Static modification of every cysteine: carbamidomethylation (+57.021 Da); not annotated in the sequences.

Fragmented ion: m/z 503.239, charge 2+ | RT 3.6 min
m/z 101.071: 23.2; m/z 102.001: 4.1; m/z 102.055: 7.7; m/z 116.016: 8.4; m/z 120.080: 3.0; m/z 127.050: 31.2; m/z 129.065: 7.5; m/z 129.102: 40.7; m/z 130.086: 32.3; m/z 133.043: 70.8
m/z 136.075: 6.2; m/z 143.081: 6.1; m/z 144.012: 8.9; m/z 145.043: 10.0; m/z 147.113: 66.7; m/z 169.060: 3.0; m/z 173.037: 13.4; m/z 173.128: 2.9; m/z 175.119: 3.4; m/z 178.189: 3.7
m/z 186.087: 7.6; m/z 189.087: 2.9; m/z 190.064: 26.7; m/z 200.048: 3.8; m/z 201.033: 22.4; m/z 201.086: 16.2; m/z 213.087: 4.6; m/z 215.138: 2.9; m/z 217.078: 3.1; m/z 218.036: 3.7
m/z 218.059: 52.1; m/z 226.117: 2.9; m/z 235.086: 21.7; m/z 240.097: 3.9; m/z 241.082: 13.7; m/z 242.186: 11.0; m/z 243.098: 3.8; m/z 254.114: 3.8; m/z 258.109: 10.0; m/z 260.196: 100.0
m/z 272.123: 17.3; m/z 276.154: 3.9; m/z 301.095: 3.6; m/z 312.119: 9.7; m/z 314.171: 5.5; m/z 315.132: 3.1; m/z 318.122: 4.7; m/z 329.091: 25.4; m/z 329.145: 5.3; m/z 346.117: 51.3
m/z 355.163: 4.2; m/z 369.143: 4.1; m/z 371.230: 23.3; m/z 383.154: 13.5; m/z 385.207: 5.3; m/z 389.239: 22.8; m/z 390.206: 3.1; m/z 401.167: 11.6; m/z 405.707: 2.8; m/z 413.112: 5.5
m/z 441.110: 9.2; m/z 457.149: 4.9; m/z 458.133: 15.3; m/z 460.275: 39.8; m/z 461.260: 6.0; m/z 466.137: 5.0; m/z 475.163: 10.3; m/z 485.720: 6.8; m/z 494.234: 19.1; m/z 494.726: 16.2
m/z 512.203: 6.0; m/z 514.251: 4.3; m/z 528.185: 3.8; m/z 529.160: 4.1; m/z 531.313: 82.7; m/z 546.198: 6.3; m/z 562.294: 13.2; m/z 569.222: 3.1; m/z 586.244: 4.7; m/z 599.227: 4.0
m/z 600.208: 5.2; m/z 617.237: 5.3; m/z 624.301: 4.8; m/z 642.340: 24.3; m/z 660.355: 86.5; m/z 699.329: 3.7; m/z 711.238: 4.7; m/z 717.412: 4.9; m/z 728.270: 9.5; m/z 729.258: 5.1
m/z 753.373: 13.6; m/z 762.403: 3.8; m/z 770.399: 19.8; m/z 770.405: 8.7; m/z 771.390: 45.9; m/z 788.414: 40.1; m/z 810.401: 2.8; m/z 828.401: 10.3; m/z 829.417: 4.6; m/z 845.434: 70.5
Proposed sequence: CGQEAAELK
Estimated confidence: 0.99
Other contenders: none
Mods: only the fixed ones
Elemental formula: C40H68N12O16S
Explained intensity: 76%
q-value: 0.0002
Neutral mass: 1004.463 Da
Order not fixed by the main ion series: none
Fragment annotation: 101.071 is imm(Q) | 102.055 is imm(E) | 129.102 is y1-H2O | 130.086 is y1-NH3 | 133.043 is a1 | 143.081 is int AA | 147.113 is y1 | 186.087 is int GQ | 190.064 is a2 | 200.048 is b2-H2O | 201.086 is int EA | 218.059 is b2 | 240.097 is int QE-H2O | 242.186 is y2-H2O | 254.114 is int EAA-H2O | 258.109 is int QE | 260.196 is y2 | 272.123 is int EAA | 314.171 is int AEL | 315.132 is int GQE | 318.122 is a3 | 329.091 is b3-NH3 | 329.145 is int QEA | 346.117 is b3 | 371.230 is y3-H2O | 385.207 is int AAEL | 389.239 is y3 | 401.167 is int EAAE | 457.149 is b4-H2O | 458.133 is b4-NH3 | 460.275 is y4 | 475.163 is b4 | 494.234 is parent-H2O++ | 494.726 is parent-NH3++ | 528.185 is b5-H2O | 531.313 is y5 | 546.198 is b5 | 599.227 is b6-H2O | 600.208 is b6-NH3 | 617.237 is b6 | 642.340 is y6-H2O | 660.355 is y6 | 728.270 is b7-H2O | 770.405 is y7-H2O | 771.390 is y7-NH3 | 788.414 is y7 | 828.401 is y8-NH3 | 845.434 is y8

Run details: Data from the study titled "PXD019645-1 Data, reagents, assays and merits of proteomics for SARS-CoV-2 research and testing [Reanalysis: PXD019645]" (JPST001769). Protein cleavage by trypsin. Data acquired on Orbitrap Fusion Lumos.